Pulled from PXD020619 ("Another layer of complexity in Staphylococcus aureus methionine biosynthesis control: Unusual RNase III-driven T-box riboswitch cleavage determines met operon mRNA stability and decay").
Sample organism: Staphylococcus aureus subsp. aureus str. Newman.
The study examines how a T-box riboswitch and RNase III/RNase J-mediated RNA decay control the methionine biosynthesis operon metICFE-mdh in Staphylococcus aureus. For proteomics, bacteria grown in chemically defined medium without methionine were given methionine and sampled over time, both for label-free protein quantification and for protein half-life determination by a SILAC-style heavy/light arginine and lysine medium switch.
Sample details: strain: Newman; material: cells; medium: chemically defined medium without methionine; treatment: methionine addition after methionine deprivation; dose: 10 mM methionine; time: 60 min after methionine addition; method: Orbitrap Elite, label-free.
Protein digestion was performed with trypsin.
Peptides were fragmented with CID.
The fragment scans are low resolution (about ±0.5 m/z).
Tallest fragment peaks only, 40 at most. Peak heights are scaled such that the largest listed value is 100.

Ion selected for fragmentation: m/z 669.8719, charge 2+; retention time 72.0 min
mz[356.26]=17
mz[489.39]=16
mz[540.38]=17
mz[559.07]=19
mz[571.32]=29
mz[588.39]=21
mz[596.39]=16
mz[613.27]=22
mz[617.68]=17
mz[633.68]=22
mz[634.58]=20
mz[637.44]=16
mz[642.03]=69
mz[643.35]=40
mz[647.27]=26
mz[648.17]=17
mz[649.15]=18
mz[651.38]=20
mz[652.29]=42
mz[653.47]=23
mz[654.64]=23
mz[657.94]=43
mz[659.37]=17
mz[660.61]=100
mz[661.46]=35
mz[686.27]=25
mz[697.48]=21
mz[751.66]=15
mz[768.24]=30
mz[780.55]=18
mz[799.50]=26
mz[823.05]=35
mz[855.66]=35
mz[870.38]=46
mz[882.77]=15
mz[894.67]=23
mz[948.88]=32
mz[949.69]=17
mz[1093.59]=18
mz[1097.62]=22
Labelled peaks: y7 571.32; y8 +D 686.27; y9 +L 799.50; y10 +A 870.38; y12 +NI 1097.62; b3 +[Carbamidomethyl]-AIN 356.26; b5 +IA 540.38; b7 +LD 768.24; precursor-H2O(2+) 660.61
Candidate: [Carbamidomethyl]-AINIALDGPAAAGK
Conf.: 0.30
Other contenders: another sequence or form 0.70
Measured neutral mass: 1337.729 Da